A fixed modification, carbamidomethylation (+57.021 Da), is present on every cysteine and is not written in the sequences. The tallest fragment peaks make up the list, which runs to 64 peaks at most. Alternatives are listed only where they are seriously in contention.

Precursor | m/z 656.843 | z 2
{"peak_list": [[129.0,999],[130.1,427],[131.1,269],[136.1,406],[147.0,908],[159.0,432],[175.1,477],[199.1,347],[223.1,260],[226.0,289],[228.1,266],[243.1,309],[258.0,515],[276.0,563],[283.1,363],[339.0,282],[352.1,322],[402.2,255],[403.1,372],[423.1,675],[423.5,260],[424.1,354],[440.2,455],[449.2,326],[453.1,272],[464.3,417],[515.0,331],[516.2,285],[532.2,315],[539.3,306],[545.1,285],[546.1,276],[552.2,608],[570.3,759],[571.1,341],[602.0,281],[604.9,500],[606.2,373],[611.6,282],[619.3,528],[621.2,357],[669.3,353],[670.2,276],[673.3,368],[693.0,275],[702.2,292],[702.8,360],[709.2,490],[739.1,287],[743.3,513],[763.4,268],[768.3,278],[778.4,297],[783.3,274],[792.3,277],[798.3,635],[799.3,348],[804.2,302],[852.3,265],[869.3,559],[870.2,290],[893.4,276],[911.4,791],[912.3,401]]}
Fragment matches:
- 129.0: y1-H2O
- 147.0: y1
- 159.0: b2
- 276.0: y2
- 402.2: b4
- 423.1: y3
- 570.3: y4
- 571.1: y4 13C
- 606.2: y10^2+
- 669.3: y5
- 743.3: b7
- 798.3: y6
- 799.3: y6 13C
- 893.4: y7-H2O
- 911.4: y7
- 912.3: y7 13C
Match: TGDKLEVFFEK - 0.99
Modifications: none
Elemental formula: C61H93N13O19
Bond coverage: 9 of 10
Residues the ladder does not order: D3-K4

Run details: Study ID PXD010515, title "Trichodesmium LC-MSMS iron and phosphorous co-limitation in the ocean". Species: Trichodesmium erythraeum IMS101. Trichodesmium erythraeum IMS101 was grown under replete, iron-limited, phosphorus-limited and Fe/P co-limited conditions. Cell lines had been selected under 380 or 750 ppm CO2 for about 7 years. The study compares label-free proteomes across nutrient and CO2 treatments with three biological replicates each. The sample: strain: IMS101. The digesting enzyme was trypsin. The mass spectrometer was Orbitrap Fusion. Fragment tolerance: 0.5 m/z.